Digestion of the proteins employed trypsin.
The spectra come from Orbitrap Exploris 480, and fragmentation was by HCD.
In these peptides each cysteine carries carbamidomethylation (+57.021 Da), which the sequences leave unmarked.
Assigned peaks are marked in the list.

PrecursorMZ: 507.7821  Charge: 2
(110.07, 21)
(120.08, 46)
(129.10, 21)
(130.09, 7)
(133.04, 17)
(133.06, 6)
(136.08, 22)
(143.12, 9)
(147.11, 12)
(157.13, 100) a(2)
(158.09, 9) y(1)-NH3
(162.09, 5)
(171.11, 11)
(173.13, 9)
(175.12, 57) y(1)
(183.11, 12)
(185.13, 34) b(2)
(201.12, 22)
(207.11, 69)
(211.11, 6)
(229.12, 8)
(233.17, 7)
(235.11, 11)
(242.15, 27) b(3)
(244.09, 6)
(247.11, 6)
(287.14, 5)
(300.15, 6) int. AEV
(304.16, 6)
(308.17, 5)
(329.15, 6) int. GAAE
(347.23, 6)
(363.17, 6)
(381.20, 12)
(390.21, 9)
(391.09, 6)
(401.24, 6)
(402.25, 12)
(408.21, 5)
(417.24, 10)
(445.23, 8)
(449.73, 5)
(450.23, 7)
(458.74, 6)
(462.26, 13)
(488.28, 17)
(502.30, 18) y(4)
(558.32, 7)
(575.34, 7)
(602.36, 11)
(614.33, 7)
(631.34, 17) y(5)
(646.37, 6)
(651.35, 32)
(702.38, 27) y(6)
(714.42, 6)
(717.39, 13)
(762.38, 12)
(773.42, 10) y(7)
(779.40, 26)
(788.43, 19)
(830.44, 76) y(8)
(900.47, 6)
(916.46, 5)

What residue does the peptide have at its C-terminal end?
R (arginine).

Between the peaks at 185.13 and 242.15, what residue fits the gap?
Gap: 57.02 | Match: glycine (G) | Residue mass: 57.02

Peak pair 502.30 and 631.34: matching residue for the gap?
It works out to 129.04, which fits glutamate (E) (residue mass 129.04).

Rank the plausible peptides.
ALGAAEVIDR
Confidence in the match: high, 99%
Runners-up: none
Another precursor seems to contribute: SFQYAIER, charge 2, m/z 507.25; its peaks: 235.11 -> b(2) | 304.16 -> y(2) | 363.17 -> b(3) | 417.24 -> y(3) | 488.28 -> y(4) | 651.35 -> y(5) | 779.40 -> y(6)